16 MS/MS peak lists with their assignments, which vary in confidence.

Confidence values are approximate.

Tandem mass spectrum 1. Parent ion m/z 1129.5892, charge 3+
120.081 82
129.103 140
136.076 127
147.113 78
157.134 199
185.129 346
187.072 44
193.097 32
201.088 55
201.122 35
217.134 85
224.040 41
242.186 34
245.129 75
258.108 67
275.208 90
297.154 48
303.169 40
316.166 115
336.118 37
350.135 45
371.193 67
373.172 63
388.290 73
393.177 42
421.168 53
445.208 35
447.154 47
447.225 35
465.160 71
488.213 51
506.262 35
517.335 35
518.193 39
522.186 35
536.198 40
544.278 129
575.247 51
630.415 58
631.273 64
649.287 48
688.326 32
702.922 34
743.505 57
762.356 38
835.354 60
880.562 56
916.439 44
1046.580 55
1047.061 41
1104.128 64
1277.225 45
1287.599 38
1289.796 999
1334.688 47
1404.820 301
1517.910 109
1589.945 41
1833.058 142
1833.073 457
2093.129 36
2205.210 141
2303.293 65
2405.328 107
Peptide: IAEGYDADFTVLSGDPFAIDPAQLHLLEIKK
Certainty: 0.99
Competing matches: none
PTMs: none
Mass error: +0.4 ppm
Peak annotations: imm. F 120.081, y1-H2O 129.103, imm. Y 136.076, y1 147.113, a2 157.134, b2 185.129, int. EG 187.072, int. AE 201.088, int. TV 201.122, int. PF-CO 217.134, int. IK 242.186, int. PF 245.129, int. AEG 258.108, y2 275.208, int. PAQ 297.154, int. PFA 316.166, int. GYD 336.118, int. EGY 350.135, b4 371.193, int. LSGD 373.172, y3 388.290, int. FAID 447.225, int. EGYD 465.160, y4 517.335, int. PFAID 544.278, y5 630.415, b6-H2O 631.273, b6 649.287, y12++ 702.922, y6 743.505, b8 835.354, y7 880.562, y19++ 1046.580, y11 1289.796, y12 1404.820, y13 1517.910, y16 1833.058, y20 2205.210, y22 2405.328

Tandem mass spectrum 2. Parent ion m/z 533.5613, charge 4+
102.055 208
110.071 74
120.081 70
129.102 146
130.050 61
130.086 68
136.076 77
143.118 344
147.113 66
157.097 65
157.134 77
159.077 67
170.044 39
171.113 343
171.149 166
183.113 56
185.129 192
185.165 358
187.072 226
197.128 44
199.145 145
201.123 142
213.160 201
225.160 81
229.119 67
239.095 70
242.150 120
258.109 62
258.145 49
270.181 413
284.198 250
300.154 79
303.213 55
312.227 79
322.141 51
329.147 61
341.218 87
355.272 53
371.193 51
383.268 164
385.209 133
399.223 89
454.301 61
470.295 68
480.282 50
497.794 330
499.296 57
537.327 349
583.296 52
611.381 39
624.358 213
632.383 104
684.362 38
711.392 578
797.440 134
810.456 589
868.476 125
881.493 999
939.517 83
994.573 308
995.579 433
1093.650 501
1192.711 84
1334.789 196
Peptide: IGVLDIGEAAVVIAVSSPHRK
Certainty: 0.99
Competing matches: none
PTMs: none
Mass error: +0.0 ppm
Peak annotations: imm. E 102.055, imm. H 110.071, y1-H2O 129.102, y1-NH3 130.086, a2 143.118, y1 147.113, int. GV 157.097, int. IA-CO 157.134, int. GE-CO 159.077, b2 171.113, int. VV-CO 171.149, int. IA 185.129, int. VL-CO 185.165, int. GE 187.072, int. VV 199.145, int. LD-CO 201.123, int. VL 213.160, int. LD 229.119, int. AAV 242.150, int. GEA 258.109, int. AVS 258.145, b3 270.181, int. VIA 284.198, int. IGE 300.154, y2 303.213, int. VVI 312.227, int. GEAA 329.147, int. AAVV 341.218, a4 355.272, int. IGEA 371.193, b4 383.268, int. GVLD 385.209, int. LDIG 399.223, b5-H2O 480.282, y9++ 497.794, y4 537.327, b6 611.381, y5 624.358, y12++ 632.383, y6 711.392, b8 797.440, y7 810.456, b9 868.476, y8 881.493, b10 939.517, y9 994.573, y10 1093.650, y11 1192.711, y13 1334.789

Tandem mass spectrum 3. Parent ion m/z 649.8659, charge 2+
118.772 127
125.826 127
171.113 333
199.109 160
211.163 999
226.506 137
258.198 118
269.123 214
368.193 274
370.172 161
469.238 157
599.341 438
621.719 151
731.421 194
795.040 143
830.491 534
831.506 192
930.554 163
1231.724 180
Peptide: TPGNVVALRPM(+15.99)K
Certainty: 0.90
Competing matches: none
PTMs: oxidation on M11
Mass error: -0.3 ppm
Peak annotations: a2 171.113, b2 199.109, int. PGN 269.123, int. PGNV 368.193, b4 370.172, b5 469.238, y11++ 599.341, y6 731.421, y7 830.491

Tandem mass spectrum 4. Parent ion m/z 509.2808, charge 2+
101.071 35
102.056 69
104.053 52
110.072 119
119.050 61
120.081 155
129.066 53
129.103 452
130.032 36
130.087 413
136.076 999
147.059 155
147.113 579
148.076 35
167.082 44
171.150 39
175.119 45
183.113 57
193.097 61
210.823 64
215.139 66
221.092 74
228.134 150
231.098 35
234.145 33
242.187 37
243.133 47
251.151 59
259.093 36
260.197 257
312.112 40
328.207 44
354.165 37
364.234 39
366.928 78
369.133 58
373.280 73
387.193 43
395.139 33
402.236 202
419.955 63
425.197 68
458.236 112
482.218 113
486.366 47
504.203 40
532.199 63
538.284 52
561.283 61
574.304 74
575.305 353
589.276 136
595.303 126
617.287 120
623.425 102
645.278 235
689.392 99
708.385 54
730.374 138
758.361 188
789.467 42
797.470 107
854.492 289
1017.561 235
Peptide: YGC[+71.0371]HLILK
Certainty: 0.90
Competing matches: none
Peak annotations: imm. H 110.072, y1-H2O 129.103, y1-NH3 130.087, imm. Y 136.076, y1 147.113, a2 193.097, b2 221.092, y2-H2O 242.187, int. HL 251.151, y2 260.197, int. C[+71.0371]H 312.112, int. HLI 364.234, int. GC[+71.0371]H 369.133, y3 373.280, b3 395.139, int. C[+71.0371]HL 425.197, int. GC[+71.0371]HL 482.218, y4 486.366, a4 504.203, b4 532.199, int. C[+71.0371]HLI 538.284, a5 617.287, y5 623.425, b5 645.278, a6 730.374, b6 758.361, y6 797.470, y7 854.492, precursor 1017.561

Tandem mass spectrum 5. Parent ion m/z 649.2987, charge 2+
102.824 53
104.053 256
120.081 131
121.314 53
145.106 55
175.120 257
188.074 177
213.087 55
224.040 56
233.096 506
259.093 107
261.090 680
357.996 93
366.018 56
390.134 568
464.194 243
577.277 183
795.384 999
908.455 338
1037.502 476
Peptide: MEEIFAIC[+71.0371]DR
Certainty: 0.90
Competing matches: none
Peak annotations: imm. M 104.053, imm. F 120.081, y1 175.120, a2 233.096, int. EE 259.093, b2 261.090, b3 390.134, y3 464.194, y4 577.277, y6 795.384, y8 1037.502

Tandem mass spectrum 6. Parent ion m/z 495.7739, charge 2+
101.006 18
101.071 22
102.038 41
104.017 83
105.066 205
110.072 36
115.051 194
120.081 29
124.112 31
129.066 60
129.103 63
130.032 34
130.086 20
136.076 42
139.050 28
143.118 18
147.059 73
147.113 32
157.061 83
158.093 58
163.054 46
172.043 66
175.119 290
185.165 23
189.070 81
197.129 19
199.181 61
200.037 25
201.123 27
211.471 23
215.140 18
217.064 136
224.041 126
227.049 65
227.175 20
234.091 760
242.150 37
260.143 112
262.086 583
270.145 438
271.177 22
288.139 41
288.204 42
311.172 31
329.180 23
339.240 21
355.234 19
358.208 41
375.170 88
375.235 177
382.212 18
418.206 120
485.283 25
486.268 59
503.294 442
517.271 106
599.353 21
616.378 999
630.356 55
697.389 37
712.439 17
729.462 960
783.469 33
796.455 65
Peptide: SC[+71.0371]IIQSLR
Certainty: 0.90
Competing matches: none
Peak annotations: imm. Q 101.071, y1-NH3 158.093, y1 175.119, int. II-CO 199.181, int. SL 201.123, int. II 227.175, a2 234.091, int. IQ 242.150, int. C[+71.0371]I-CO 260.143, b2 262.086, y2-NH3 271.177, int. C[+71.0371]I 288.139, y2 288.204, int. IQS-H2O 311.172, int. IQS 329.180, int. IIQ 355.234, y3-NH3 358.208, b3 375.170, y3 375.235, y4-H2O 485.283, y4-NH3 486.268, y4 503.294, y5-NH3 599.353, y5 616.378, y6-NH3 712.439, y6 729.462

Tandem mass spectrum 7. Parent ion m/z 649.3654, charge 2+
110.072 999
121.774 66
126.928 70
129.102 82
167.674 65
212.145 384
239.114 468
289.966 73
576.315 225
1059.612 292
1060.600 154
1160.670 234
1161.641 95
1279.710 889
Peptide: HTEISQVSIRK
Certainty: 0.90
Competing matches: none
PTMs: none
Mass error: +1.0 ppm
Peak annotations: imm. H 110.072, y1-H2O 129.102, b2 239.114, b10++ 576.315, y9 1059.612, y10 1160.670

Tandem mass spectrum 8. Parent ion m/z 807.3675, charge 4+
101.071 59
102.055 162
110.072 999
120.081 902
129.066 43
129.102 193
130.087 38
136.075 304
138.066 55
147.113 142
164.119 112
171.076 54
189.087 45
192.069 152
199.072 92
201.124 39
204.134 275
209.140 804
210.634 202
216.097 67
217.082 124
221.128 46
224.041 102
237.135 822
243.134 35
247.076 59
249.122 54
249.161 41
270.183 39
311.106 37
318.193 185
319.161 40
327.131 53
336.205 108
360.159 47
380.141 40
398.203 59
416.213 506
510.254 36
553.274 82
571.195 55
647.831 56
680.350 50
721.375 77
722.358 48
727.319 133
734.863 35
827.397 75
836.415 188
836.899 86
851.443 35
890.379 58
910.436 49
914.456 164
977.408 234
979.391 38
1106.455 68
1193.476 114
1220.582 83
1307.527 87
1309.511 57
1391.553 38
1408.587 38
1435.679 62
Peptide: HVVSEAGRPDVFFTEFTNSESYC[+71.0371]HPDGK
Certainty: 0.90
Competing matches: none
Peak annotations: int. AG-CO 101.071, imm. E 102.055, imm. H 110.072, imm. F 120.081, int. AG 129.066, y1-H2O 129.102, y1-NH3 130.087, imm. Y 136.075, y1 147.113, int. SE-CO 189.087, int. SE-H2O 199.072, y2 204.134, a2 209.140, int. TN 216.097, int. SE 217.082, int. FT-CO 221.128, b2 237.135, int. FT 249.122, b3-H2O 318.193, y3 319.161, b3 336.205, y4-H2O 398.203, y4 416.213, y5 553.274, b12++ 647.831, b13++ 721.375, y6 727.319, b15-H2O++ 827.397, b15++ 836.415, y7 890.379, y8 977.408, y9 1106.455, y10 1193.476, y11 1307.527, y12-NH3 1391.553, y12 1408.587

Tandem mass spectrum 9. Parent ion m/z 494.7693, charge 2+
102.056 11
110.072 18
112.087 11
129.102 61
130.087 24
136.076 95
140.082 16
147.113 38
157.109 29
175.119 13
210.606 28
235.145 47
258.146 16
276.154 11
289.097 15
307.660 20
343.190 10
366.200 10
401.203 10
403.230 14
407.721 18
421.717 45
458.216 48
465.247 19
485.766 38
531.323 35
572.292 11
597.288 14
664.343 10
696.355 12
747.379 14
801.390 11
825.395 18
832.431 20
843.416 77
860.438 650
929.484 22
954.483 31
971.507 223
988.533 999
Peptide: RWDRVEK
Certainty: 0.90
Competing matches: none
PTMs: none
Mass error: -1.0 ppm
Peak annotations: imm. E 102.056, imm. R-NH3 112.087, y1-H2O 129.102, y1-NH3 130.087, y1 147.113, y2-H2O 258.146, y2 276.154, b4++ 307.660, b2 343.190, y6-H2O++ 407.721, b6++ 421.717, b3 458.216, precursor-H2O++ 485.766, y4 531.323, b4-NH3 597.288, b5-NH3 696.355, b6-NH3 825.395, y6 832.431, precursor 988.533

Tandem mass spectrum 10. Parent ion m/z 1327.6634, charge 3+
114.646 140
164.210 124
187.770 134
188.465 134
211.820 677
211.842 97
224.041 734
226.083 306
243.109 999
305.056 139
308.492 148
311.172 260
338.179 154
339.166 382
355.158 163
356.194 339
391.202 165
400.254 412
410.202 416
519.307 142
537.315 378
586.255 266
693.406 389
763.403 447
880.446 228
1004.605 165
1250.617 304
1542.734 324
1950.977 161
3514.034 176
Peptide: QNIADGVTVPSC[+71.0371]INYITGPSNSADIEMDLVVGVHGPVK
Certainty: 0.60
Competing matches: none
Peak annotations: b2-NH3 226.083, b2 243.109, b3-H2O 338.179, b3-NH3 339.166, b3 356.194, y4 400.254, b4-NH3 410.202, y5 537.315, y7 693.406, b9-H2O 880.446

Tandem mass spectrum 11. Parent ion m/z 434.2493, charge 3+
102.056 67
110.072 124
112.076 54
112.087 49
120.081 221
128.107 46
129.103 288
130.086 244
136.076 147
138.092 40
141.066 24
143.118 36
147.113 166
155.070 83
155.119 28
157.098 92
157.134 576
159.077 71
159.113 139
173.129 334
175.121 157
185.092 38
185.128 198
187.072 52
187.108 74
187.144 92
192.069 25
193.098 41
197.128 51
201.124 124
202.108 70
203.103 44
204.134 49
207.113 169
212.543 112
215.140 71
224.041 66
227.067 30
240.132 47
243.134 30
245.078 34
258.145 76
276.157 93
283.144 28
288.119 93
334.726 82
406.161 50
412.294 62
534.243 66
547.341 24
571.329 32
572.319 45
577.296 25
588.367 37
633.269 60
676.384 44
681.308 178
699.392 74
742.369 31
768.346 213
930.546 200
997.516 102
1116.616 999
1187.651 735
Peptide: LAGETIQSIGRR
Certainty: 0.90
Competing matches: none
PTMs: none
Mass error: +0.1 ppm
Peak annotations: imm. E 102.056, imm. R-NH3 112.087, a2 157.134, y1 175.121, b2 185.128, int. SIG-H2O 240.132, int. SIG 258.145, int. GET 288.119, y5-NH3 571.329, y5 588.367, y6-NH3 699.392, y8 930.546, y10 1116.616, y11 1187.651

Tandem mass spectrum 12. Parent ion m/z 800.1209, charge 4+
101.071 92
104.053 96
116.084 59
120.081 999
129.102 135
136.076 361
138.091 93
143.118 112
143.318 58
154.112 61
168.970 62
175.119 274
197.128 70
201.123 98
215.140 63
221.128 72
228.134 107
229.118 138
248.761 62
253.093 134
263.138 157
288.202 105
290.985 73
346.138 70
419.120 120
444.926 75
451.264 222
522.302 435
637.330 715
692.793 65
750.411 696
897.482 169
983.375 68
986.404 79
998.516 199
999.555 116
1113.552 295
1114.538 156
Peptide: DHRTNTEMGNVQAVMDGDIDTFIDAYLR
Certainty: 0.90
Competing matches: none
PTMs: none
Mass error: -0.3 ppm
Peak annotations: imm. Q 101.071, imm. M 104.053, imm. F 120.081, imm. Y 136.076, y1 175.119, int. DI-CO 201.123, int. VQ 228.134, int. DI 229.118, b2 253.093, y2 288.202, int. MDGD 419.120, y3 451.264, y4 522.302, y5 637.330, y6 750.411, y7 897.482, b18++ 986.404, y8 998.516, y9 1113.552

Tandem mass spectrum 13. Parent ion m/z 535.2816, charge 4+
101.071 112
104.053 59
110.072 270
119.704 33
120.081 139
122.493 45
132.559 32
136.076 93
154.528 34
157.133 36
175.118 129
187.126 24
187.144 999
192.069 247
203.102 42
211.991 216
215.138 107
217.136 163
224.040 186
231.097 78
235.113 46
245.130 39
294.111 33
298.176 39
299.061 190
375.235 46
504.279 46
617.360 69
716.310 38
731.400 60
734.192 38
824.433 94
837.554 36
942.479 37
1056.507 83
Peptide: TLMDTRPDILNHNIETVR
Certainty: 0.90
Competing matches: none
PTMs: none
Mass error: +1.1 ppm
Peak annotations: imm. M 104.053, imm. H 110.072, y1 175.118, a2 187.144, int. ET-CO 203.102, b2 215.138, int. LM-CO 217.136, int. ET 231.097, int. LM 245.130, y3 375.235, y4 504.279, y5 617.360, y6 731.400

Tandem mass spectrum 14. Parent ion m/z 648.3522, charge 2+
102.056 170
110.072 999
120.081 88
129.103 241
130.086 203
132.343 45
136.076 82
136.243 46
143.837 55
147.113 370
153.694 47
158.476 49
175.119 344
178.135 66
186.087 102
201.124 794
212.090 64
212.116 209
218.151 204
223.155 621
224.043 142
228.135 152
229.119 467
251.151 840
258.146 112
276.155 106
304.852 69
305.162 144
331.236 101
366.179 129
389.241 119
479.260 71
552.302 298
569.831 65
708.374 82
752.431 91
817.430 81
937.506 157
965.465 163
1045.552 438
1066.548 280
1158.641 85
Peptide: HLDLTQEQLAK
Certainty: 0.99
Competing matches: none
PTMs: none
Mass error: +1.3 ppm
Peak annotations: imm. E 102.056, imm. H 110.072, y1-H2O 129.103, y1-NH3 130.086, y1 147.113, y2-NH3 201.124, y2 218.151, a2 223.155, int. LD 229.119, b2 251.151, y3 331.236, b3 366.179, b4 479.260, b6 708.374, y7 817.430, b8 965.465, y9 1045.552, y10 1158.641

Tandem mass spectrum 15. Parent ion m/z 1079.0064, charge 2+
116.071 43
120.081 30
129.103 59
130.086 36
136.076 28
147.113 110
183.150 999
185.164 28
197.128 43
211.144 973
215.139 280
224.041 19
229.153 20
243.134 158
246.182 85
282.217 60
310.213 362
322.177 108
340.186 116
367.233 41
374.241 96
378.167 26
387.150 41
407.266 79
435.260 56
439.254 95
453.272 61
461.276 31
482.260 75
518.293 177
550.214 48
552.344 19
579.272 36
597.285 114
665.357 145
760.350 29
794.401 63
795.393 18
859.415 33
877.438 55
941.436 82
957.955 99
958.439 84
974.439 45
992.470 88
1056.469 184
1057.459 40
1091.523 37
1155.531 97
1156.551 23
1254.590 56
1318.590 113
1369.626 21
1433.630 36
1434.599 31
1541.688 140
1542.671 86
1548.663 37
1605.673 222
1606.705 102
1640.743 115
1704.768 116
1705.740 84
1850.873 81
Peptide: EIPIVGDDYVDM(+15.99)EFGSGAVK
Certainty: 0.99
Competing matches: none
PTMs: oxidation on M12
Mass error: -0.0 ppm
Peak annotations: imm. F 120.081, y1-H2O 129.103, y1-NH3 130.086, imm. Y 136.076, y1 147.113, a2 215.139, y2-NH3 229.153, b2 243.134, y2 246.182, int. PIV 310.213, b3-H2O 322.177, b3 340.186, int. PIVG 367.233, y4 374.241, int. DYV 378.167, int. VGDD 387.150, b4-H2O 435.260, b4 453.272, y5 461.276, int. PIVGD 482.260, y6 518.293, b5 552.344, int. PIVGDD 597.285, y7 665.357, y8 794.401, y9-CH4SO 877.438, y9 941.436, y18++ 957.955, y10-CH4SO 992.470, y10 1056.469, y11 1155.531, y12 1318.590, y13-CH4SO 1369.626, y13 1433.630, y15-CH4SO 1541.688, y14 1548.663, y15 1605.673, y16-CH4SO 1640.743, y16 1704.768, y18-CH4SO 1850.873

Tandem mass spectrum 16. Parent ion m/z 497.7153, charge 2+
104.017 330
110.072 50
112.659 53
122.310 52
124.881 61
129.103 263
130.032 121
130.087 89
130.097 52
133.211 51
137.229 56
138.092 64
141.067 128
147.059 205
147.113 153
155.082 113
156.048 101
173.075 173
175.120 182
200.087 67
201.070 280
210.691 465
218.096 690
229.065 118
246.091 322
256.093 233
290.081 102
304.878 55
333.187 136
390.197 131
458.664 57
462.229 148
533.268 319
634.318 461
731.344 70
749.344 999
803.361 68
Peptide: AC[+71.0371]DTAEASR
Certainty: 0.90
Competing matches: none
Peak annotations: y1 175.120, a2 218.096, b2 246.091, int. C[+71.0371]D 290.081, y3 333.187, y4 462.229, y5 533.268, y6 634.318, y7-H2O 731.344, y7 749.344

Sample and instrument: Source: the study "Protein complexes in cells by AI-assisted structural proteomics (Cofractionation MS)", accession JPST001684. In terms of species, the sample is from Bacillus subtilis subsp. subtilis str. 168. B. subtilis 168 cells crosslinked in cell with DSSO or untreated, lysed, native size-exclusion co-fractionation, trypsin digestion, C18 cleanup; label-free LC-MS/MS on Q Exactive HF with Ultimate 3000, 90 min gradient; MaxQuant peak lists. Proteins were proteolysed with trypsin.